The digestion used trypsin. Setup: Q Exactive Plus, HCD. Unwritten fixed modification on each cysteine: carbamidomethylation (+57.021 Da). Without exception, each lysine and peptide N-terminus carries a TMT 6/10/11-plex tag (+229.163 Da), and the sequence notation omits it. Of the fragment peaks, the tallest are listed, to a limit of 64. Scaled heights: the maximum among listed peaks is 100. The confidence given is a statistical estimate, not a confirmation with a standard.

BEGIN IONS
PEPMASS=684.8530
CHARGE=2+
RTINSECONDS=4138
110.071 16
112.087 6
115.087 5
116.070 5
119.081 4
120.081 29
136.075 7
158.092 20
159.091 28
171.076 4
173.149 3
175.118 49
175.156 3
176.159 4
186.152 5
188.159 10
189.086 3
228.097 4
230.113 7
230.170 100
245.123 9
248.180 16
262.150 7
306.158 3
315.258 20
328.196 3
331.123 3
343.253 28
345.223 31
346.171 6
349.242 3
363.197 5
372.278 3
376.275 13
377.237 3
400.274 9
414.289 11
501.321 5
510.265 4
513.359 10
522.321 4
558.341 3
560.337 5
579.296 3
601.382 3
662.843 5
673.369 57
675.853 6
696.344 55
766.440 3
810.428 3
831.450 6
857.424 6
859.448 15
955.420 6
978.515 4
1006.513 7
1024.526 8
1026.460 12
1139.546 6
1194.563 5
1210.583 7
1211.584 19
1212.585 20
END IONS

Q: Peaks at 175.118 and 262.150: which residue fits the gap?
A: The two peaks differ by 87.032; this matches serine (S), residue mass 87.032.

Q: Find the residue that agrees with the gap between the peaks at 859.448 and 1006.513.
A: The gap comes to 147.065. The residue that fits is phenylalanine (F), residue mass 147.068.

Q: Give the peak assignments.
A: y1+ = 175.118, y2+ = 262.150, y3+ = 363.197, y4+ = 510.265, y5+ = 696.344, y8+ = 955.420, y9+ = 1026.460, b1+ = 343.253, b2+ = 414.289, b3+ = 501.321, b4+ = 558.341, b5+ = 673.369, b6+ = 859.448, b7+ = 1006.513, y1-NH3+ = 158.092, y2-NH3+ = 245.123, y3-NH3+ = 346.171, a1+ = 315.258, a6+ = 831.450, a7+ = 978.515, p-H2O++ = 675.853, int(TS-H2O) = 171.076, int(TS) = 189.086, int(ASGD) = 331.123, immonium R-NH3 = 112.087, immonium F = 120.081, immonium W = 159.091, whole tag = 230.170

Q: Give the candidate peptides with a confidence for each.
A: LASGDWFTSR [99%]

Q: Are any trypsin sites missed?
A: No, none.

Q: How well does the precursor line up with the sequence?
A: The mass error is -8.9 ppm, as the calculated m/z is 684.8591.

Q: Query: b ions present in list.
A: b1, b2, b3, b4, b5, b6 and b7.